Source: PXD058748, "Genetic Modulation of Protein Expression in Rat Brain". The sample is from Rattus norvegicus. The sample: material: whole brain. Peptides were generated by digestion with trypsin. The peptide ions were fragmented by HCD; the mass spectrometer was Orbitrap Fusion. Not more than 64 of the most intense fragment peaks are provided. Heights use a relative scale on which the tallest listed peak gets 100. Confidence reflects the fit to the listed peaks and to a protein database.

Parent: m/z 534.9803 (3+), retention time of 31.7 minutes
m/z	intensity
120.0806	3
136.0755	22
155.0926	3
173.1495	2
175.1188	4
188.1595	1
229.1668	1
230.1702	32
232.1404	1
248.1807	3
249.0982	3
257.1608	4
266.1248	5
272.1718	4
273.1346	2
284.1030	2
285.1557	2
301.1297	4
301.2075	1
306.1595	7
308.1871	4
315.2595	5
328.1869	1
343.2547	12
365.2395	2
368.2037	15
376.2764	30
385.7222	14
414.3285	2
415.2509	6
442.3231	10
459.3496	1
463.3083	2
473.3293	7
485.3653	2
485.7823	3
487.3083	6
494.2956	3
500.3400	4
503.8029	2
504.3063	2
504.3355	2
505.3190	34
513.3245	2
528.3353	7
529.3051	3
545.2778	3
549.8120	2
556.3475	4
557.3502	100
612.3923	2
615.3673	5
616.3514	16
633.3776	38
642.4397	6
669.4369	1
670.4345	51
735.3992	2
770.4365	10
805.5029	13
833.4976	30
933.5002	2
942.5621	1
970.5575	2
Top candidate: (tmt)-LVDLYHQEK(tmt)
Match probability: 99%
Mods: a TMT 6/10/11-plex tag on the N-terminus and a TMT 6/10/11-plex tag on K9 | Formula: C68[13C]8H121N15[15N]2O20 | Calculated mass: 1601.9183 Da | Matched intensity: 81% | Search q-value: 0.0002 | Protein: SKI3 subunit of superkiller complex (Skic3, D3ZL50) | Position in protein: 122-130 | Organism: Rattus norvegicus | Measured neutral mass: 1601.919 Da | Stretches of unproven order: none
Ions assigned: 136.0755 [immonium Y] | 230.1702 [intact tag] | 266.1248 [int. HQ] | 273.1346 [int. YH-CO] | 301.1297 [int. YH] | 308.1871 [y(3)-H2O++] | 315.2595 [a(1)] | 328.1869 [int. VDL] | 343.2547 [b(1)] | 376.2764 [y(1)] | 385.7222 [y(4)++] | 414.3285 [a(2)] | 442.3231 [b(2)] | 485.7823 [b(6)++] | 487.3083 [y(2)-H2O] | 505.3190 [y(2)] | 529.3051 [precursor-NH3+++] | 549.8120 [b(7)++] | 557.3502 [b(3)] | 615.3673 [y(3)-H2O] | 616.3514 [y(3)-NH3] | 633.3776 [y(3)] | 642.4397 [a(4)] | 670.4345 [b(4)] | 770.4365 [y(4)] | 805.5029 [a(5)] | 833.4976 [b(5)] | 933.5002 [y(5)] | 942.5621 [a(6)] | 970.5575 [b(6)]